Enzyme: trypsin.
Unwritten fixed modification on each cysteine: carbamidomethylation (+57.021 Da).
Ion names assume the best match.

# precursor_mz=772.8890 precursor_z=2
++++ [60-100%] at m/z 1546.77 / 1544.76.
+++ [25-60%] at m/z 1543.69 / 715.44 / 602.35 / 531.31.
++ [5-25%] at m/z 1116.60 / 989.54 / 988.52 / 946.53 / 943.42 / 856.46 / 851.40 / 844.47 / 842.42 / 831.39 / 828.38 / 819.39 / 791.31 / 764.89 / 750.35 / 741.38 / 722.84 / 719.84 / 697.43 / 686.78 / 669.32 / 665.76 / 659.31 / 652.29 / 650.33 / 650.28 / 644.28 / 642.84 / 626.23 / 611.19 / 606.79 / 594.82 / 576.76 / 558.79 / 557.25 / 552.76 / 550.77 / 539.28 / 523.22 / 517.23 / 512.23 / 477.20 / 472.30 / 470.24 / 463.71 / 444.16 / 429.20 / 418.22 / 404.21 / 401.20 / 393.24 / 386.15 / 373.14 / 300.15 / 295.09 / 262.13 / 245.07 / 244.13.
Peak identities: 244.13 y2-H2O | 300.15 b3 | 401.20 y4-NH3 | 418.22 y4 | 429.20 b4 | 531.31 y5 | 557.25 b5 | 558.79 y11(2+) | 602.35 y6 | 644.28 b6 | 697.43 y7-H2O | 715.44 y7 | 943.42 b9 | 988.52 y10 | 1116.60 y11 | 1544.76 p
Leading candidate: AIDEQSADIALGVDK
Match confidence: confident
Modified residues: none
Molecular formula: C65H109N17O26
Precursor mass error: -6.2 ppm
Matched intensity: 39%
Bonds covered: 8 of 14
Order taken from the database: A1-D3, A7-D8, G12-K15